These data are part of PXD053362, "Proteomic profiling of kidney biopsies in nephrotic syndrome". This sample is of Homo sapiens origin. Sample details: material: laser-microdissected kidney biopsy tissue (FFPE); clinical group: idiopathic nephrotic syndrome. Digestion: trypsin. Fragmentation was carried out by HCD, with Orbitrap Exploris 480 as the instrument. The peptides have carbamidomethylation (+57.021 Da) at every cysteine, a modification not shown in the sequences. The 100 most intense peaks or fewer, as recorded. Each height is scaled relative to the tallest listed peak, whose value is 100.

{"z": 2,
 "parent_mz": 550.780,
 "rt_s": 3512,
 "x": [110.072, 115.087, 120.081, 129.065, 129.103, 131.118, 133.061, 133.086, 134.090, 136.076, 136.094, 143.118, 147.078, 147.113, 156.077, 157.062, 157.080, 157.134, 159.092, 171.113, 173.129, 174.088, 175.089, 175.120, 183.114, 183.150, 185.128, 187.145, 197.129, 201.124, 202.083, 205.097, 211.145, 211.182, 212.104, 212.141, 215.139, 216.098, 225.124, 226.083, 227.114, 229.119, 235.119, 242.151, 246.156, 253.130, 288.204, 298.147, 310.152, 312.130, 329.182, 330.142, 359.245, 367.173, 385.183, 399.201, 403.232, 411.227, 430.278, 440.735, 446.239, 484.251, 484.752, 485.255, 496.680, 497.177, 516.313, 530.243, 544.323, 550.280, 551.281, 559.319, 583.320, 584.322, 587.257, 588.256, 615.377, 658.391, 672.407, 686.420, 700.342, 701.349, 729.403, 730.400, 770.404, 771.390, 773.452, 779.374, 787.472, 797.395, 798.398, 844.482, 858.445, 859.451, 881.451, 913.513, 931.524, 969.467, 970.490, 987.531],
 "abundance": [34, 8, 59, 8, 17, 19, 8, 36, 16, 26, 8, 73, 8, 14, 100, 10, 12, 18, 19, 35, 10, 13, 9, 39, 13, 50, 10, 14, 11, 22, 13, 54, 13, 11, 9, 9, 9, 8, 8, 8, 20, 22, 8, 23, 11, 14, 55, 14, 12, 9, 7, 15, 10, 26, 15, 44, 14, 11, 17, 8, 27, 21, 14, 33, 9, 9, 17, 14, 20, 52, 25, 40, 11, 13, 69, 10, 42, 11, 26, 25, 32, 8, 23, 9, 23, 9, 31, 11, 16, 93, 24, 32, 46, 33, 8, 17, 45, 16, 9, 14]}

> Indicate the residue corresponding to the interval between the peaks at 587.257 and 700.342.
The interval measures 113.085 and matches leucine or isoleucine (L/I), residue mass 113.084.

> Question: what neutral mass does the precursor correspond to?
The neutral mass is 1099.545 Da, from (m/z − 1.00728) × 2.

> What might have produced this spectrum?
FGVPLGYGGPH
Confidence: confident, 99%

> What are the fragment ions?
Imm-H 110.072, Imm-F 120.081, Imm-Y 136.076, y1 156.077, y1 13C 157.080, b2 205.097, GGP internal 212.104, y2-18 235.119, y2 253.130, y3 310.152, y4 367.173, y8^2 399.201, y6 587.257, y6 13C 588.256, y7 700.342, y7 13C 701.349, y8 797.395, y8 13C 798.398

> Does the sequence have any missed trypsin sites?
Zero missed sites.

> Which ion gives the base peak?
The peak at m/z 156.077 comes from y1, that is, the last residue (H), charge 1+.

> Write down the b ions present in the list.
b2.